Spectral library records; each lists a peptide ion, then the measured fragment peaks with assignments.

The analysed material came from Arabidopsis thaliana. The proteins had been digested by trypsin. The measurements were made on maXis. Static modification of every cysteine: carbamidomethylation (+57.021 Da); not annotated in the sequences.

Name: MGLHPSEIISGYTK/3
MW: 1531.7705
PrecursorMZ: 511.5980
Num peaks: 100
221.0909 3 internal GY
230.1502 6 y2-H2O
235.1187 7 internal HP
237.1198 3
246.1809 3
248.1609 24 y2
251.1488 4 internal LH
265.1158 10 internal YT
283.1342 4
290.1613 19
296.1236 5 internal PSE-H2O
308.1238 7 internal SGY
308.1710 18 internal GLH
314.1340 11 internal PSE
317.1102 3
318.1444 4
319.1721 3
322.1404 5 internal GYT
338.6711 2
362.6749 2
364.1488 4
373.1908 3
377.2207 4
391.1612 7
391.2061 4
393.2115 7 y3-H2O
394.1890 2
399.2213 5
401.1782 3
409.1721 9 internal SGYT
409.2051 3
411.2202 31 y3
419.2186 3
427.2187 9 internal PSEI
433.1812 3
434.2701 2
439.2112 39 b4
450.2373 4 y4-H2O
451.1931 3 internal HPSE
456.2683 4
468.2453 27 y4
478.2779 5
492.2518 4
507.2747 5
519.2548 3
536.3179 4
537.2649 11 y5-H2O
540.2902 6
546.2626 2
547.7903 3 y10²⁺
555.2770 100 y5
563.3152 3
564.2722 5
577.3469 3
587.2864 3
591.3148 8
593.3031 5
599.3135 4
603.2876 4
607.3123 3 y11-H2O²⁺
607.8132 3 y11-H2O²⁺ isotope
616.3197 3 y11²⁺
621.2980 6
623.2983 4 b6
635.3279 3
637.3370 5
644.3694 4
651.3481 7
668.3604 45 y6
676.3990 3
677.3520 2
684.3560 2
694.3578 9
701.3716 4 y13²⁺
704.3853 5
706.3317 4
706.3951 2
724.3425 15 a7
734.3264 18 b7-H2O
734.3742 4
743.4418 5
752.3397 63 b7
762.4244 3
781.4415 11 y7
800.3888 4
814.4690 4
819.4181 3
823.4016 4
825.4401 3
837.4269 13 a8
847.4138 7 b8-H2O
865.4229 45 b8
910.4835 5 y8
911.5294 3
913.4748 3
978.5070 4 b9
991.5174 3
997.5196 9 y9
1076.5590 5 y10-H2O
1094.5734 26 y10
Probability correct: 0.99

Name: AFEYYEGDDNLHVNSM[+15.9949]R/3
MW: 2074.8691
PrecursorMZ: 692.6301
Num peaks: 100
216.1029 8
219.1117 10 b2
247.1100 8
262.1432 11
283.6537 12
293.1100 12
316.1440 9
329.1388 7
341.1814 10
348.1547 31 b3
355.1945 10
372.1736 7
391.1627 10
409.1928 13 y3
413.1852 7
414.2346 14
428.2468 7
440.1846 10
456.2475 7
458.2273 9
472.1932 10
476.2675 7
484.2537 7
491.2379 9
511.2195 13 b4
515.2119 11
515.7423 11
520.2432 13
523.2276 9 y4
527.3179 8
542.2676 8
550.2886 12
558.3002 9 y5-CH4SO
571.2512 7
572.3153 7
576.2780 9
579.3303 8
583.2721 7
597.2836 7
603.2714 8
610.2495 8
614.3376 8
615.2972 13
617.8080 9
622.2963 7 y5
627.7823 7
632.3354 7
637.2838 41 y11²⁺
641.2831 13
649.3551 12
651.2801 8
653.3187 8
657.2716 12
659.6669 7
662.3572 10
669.3267 14
670.2891 26
672.2676 9
672.3344 7
681.3355 11
682.3156 11
682.8143 21
683.8677 12
687.3123 9
688.3271 12
690.3288 100
690.4224 34
694.8839 48
695.3222 11
695.3559 17 y6-CH4SO
701.8063 38 y12²⁺
706.3073 10
713.3732 16
723.3724 7
728.3326 9
735.3464 10
759.3525 16 y6
763.3196 31
768.3751 9
781.3896 11
783.3337 47 y13²⁺
788.4508 8
815.3931 17
846.4139 7
855.8612 8 y14-H2O²⁺
862.3858 44
864.8669 45 y14²⁺
866.8787 12
872.4462 7 y7
880.9163 8
881.4460 8
906.4318 7
975.4747 34
987.4979 14
1030.4828 10
1069.5477 10
1140.5802 20
1158.5020 8
1174.5721 17
1254.5573 16
Probability correct: 0.99